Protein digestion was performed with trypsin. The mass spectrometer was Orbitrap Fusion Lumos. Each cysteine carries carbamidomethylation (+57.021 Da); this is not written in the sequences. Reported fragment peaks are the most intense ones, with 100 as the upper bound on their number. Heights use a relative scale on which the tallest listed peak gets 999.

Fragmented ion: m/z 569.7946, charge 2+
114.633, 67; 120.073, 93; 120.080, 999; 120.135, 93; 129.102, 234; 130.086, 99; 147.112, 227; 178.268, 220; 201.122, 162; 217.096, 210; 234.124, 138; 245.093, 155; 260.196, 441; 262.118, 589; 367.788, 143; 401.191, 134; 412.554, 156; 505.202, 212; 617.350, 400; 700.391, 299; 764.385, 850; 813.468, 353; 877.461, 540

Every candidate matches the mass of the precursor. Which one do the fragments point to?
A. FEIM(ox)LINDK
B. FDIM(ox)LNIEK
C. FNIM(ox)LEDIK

C - FNIM(ox)LEDIK. In terms of matched b and y ions, the counts are 2 for A, 1 for B and 6 for C.

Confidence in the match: high, 99%
Fragment ions:
- imm F, 120.080
- y6+, 764.385
- b2+, 262.118
- y7+, 877.461
- y2+, 260.196
- y5+, 617.350
- y7-CH4SO+, 813.468
- y1-H2O+, 129.102
- y1+, 147.112
- b4-NH3+, 505.202
- b2-NH3+, 245.093
- a2+, 234.124
- y1-NH3+, 130.086